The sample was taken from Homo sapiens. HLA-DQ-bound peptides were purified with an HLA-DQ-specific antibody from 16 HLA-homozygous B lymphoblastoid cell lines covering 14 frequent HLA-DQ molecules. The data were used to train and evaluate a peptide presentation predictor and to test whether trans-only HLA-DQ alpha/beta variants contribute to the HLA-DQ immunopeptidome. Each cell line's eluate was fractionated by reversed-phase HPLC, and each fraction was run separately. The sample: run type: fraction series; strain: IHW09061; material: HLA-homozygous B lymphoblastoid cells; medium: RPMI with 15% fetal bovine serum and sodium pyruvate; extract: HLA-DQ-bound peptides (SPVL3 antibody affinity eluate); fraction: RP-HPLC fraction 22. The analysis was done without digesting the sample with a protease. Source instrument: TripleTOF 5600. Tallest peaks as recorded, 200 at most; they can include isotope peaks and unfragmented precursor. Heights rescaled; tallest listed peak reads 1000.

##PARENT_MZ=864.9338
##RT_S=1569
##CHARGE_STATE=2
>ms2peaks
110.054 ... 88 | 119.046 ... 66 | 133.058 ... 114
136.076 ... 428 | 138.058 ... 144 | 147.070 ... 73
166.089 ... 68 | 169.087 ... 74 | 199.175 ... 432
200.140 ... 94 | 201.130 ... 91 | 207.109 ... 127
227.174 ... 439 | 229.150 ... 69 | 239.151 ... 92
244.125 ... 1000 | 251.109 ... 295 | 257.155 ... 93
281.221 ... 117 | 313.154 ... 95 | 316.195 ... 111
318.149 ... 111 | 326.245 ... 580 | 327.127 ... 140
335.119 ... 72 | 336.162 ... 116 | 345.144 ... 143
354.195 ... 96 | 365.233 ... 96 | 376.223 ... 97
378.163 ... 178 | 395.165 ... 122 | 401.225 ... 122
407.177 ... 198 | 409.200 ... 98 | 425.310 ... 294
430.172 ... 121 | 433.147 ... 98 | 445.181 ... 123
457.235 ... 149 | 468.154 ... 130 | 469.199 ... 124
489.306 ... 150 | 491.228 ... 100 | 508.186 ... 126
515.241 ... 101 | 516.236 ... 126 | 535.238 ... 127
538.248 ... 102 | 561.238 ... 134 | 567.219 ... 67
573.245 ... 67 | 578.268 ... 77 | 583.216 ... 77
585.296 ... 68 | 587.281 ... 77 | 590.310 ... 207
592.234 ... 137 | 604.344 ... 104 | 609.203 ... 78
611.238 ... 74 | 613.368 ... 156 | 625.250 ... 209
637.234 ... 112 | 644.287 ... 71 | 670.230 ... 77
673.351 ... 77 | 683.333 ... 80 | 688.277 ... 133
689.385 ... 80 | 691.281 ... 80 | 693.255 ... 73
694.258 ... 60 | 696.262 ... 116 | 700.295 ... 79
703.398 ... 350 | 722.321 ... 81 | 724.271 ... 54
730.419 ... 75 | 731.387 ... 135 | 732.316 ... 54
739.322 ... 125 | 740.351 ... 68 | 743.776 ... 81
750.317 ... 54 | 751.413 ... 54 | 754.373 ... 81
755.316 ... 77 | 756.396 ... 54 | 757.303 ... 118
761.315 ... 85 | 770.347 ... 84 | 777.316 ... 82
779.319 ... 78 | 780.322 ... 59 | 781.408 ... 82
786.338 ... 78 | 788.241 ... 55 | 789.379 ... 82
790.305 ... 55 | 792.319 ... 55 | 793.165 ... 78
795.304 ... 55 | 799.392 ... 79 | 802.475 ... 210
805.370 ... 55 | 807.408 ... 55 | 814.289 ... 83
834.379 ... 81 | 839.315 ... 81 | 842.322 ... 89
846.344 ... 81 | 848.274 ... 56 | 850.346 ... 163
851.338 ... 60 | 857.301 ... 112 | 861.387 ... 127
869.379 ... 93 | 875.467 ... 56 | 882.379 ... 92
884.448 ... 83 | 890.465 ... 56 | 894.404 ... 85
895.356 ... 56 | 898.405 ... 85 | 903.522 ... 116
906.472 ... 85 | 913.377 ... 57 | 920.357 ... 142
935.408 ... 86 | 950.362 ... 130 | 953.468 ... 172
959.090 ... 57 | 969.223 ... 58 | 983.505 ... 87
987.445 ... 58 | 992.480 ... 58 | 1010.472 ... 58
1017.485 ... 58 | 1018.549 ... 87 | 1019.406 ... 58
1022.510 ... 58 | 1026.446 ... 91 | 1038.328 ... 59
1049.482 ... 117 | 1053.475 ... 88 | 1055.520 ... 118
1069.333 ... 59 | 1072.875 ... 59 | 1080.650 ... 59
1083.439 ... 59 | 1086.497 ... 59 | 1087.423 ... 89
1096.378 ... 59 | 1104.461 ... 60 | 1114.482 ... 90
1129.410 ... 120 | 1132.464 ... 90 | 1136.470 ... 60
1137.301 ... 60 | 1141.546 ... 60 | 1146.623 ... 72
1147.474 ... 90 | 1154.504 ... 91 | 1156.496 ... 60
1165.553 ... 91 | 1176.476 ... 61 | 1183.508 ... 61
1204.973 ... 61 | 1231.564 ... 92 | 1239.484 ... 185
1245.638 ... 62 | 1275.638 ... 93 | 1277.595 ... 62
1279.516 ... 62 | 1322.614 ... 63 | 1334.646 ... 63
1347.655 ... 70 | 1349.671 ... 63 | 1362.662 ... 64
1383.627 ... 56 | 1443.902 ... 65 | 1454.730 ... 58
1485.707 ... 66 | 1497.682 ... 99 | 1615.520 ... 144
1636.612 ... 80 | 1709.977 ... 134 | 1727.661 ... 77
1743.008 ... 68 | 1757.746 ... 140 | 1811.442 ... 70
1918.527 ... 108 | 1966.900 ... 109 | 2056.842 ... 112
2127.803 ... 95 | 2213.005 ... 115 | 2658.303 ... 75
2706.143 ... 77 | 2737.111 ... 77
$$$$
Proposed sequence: IIVVYDVTDQESYAN
Match confidence: 0.99
Alternative assignments: n/a
Elemental formula: C77H117N17O28
Calculated monoisotopic mass: 1727.8254 Da
Precursor mass error: +16.0 ppm
Intensity explained: 18%
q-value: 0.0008
Species: Homo sapiens
Order taken from the database: Y5-D6, Y13-A14
Interpreted peaks: 133.058 = y1, 136.076 = immonium Y, 199.175 = a2, 227.174 = b2, 326.245 = b3, 327.127 = int. TDQ-H2O, 345.144 = int. TDQ, 378.163 = int. VYD, 425.310 = b4, 583.216 = y5, 703.398 = b6, 802.475 = b7, 903.522 = b8, 1018.549 = b9, 1026.446 = y9, 1146.623 = b10, 1275.638 = b11, 1362.662 = b12